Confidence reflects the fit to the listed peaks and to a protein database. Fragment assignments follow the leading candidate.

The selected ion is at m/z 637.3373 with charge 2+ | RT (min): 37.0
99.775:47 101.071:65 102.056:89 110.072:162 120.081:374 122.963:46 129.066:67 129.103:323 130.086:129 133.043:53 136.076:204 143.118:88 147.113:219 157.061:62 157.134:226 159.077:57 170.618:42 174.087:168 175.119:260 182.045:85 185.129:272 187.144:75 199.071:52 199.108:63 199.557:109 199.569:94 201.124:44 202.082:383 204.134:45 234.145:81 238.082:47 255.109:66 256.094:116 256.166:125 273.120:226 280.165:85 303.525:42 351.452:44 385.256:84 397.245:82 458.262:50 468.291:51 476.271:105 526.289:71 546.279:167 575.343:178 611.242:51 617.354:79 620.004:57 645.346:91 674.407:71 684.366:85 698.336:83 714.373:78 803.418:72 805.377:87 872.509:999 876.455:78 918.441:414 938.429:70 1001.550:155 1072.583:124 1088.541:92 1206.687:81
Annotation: 102.06 [Imm-E], 129.10 [y1-H2O], 130.09 [y1-NH3], 147.11 [y1], 174.09 [a2], 202.08 [b2], 234.15 [y2], 255.11 [b3-H2O], 256.09 [b3-NH3], 273.12 [b3], 397.25 [PTVV internal], 458.26 [y4-H2O], 476.27 [y4], 526.29 [PTVVE internal], 575.34 [y5], 674.41 [y6], 872.51 [y8], 1001.55 [y9], 1072.58 [y10]
Proposed peptides:
1. NSAEPTVVELSK (99%)
Modified residues: none | Monoisotopic mass: 1272.6561 Da | Bonds covered: 8 of 11 | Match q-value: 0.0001 | From protein: Putative mitochondrial 28S ribosomal protein S32 (S32mt) (MRP-S32) (G4VII4) | Measured neutral mass: 1272.660 Da
Probably co-isolated: RFNQVC(+57.02)VGTTSEM(+15.99)PLR/3 at m/z 637.65, with 175.12 [y1], 385.26 [y3], 546.28 [b4], 645.35 [b5], 805.38 [b6]

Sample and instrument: Derived from Schistosoma mansoni. Adult worms perfused from mice at 45 days, fixed in RNAlater, microdissected; sonicated, RapiGest denaturation, reduction/alkylation, trypsin digestion; nano-LC-MS/MS DDA on Q Exactive HF, Orbitrap Fusion (CID/HCD) or Q Exactive (geLC). Experimental condition: material: esophageal fragment; time: adult, 45 days after mouse infection. Digestion protease: trypsin.